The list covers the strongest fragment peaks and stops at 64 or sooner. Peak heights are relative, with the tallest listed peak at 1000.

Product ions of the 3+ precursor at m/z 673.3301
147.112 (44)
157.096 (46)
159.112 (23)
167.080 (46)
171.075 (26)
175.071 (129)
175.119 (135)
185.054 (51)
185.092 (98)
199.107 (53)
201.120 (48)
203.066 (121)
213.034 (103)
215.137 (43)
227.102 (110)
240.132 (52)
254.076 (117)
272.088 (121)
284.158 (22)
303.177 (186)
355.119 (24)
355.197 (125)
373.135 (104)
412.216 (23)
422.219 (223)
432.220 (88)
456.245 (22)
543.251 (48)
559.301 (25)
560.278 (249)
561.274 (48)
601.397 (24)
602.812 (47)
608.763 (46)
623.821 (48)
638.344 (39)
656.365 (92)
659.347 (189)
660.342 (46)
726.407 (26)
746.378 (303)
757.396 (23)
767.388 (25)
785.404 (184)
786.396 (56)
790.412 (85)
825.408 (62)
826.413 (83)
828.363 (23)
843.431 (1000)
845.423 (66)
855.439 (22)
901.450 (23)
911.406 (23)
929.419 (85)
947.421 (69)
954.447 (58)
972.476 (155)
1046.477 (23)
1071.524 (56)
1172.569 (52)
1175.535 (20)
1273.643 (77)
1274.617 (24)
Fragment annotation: y1 175.119, y2 303.177, y3 432.220, y4 560.278, y5 659.347, y6 746.378, y7 843.431, y7²⁺ 422.219, y8 972.476, y11 1273.643, b2 203.066, b11 1175.535, y4-NH3 543.251, b2-H2O 185.054, b3-H2O 272.088, b4-H2O 373.135, b9-H2O 929.419, a2 175.071, int. PS-CO 157.096, int. PS-H2O 167.080, int. PS 185.092, int. TP 199.107, int. PE 227.102, int. PSV 284.158, int. PEK 355.197, int. PSVQ 412.216, int. TPEK 456.245
Candidate: DSSTPEKTTVEPSVQEQR 99%
Formula: C82H136N24O35
Intensity explained: 67%
Bonds covered: 10 of 17
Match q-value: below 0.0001
Protein's organism: Dreissena polymorpha
Measured neutral mass: 2016.968 Da

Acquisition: Sample origin: Dreissena polymorpha. Peptides were generated by digestion with trypsin. Instrument = Q Exactive.